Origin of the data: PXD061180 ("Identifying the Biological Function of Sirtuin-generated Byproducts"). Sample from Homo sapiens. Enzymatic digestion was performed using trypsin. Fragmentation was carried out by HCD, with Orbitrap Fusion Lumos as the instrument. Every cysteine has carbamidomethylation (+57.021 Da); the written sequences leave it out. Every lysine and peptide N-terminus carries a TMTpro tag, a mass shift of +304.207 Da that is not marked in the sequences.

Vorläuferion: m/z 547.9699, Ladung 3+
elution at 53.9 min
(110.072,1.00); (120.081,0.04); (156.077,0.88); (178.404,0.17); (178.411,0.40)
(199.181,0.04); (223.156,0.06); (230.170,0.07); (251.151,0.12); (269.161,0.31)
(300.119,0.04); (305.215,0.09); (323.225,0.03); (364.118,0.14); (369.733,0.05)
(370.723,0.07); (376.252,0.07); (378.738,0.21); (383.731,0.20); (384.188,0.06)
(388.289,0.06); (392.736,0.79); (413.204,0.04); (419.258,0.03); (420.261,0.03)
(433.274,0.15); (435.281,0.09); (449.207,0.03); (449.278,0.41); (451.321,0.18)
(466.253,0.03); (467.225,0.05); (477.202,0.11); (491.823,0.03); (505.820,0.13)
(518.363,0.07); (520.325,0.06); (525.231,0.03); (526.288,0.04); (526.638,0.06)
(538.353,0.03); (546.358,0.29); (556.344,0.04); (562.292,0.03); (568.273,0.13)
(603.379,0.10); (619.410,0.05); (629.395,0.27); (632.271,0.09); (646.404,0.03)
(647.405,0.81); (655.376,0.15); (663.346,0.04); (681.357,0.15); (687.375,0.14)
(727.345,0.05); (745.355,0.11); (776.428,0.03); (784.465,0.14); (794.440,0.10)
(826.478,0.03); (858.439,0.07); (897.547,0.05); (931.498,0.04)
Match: AGLTHIITM(ox)DLH [50%]; alternatively AGLTHLITM(ox)DLH [50%]
Leucine and isoleucine cannot be told apart here.
Peaks accounted for (first sequence): 110.072 = imm. H; 156.077 = y1; 251.151 = y2-H2O; 269.161 = y2; 305.215 = whole tag; 364.118 = int TM(ox)D; 376.252 = b1; 383.731 = b5-H2O^2; 384.188 = y3; 392.736 = b5^2; 433.274 = b2; 449.278 = b6^2; 467.225 = y4-CH4SO; 477.202 = int ITM(ox)D; 505.820 = b7^2; 518.363 = a3; 526.638 = precursor-CH4SO^3; 546.358 = b3; 556.344 = b8^2; 568.273 = y5-CH4SO; 619.410 = a4; 629.395 = b4-H2O; 632.271 = y5; 647.405 = b4; 681.357 = y6-CH4SO; 687.375 = b10^2; 727.345 = y6-H2O; 745.355 = y6; 784.465 = b5; 794.440 = y7-CH4SO; 858.439 = y7; 897.547 = b6; 931.498 = y8-CH4SO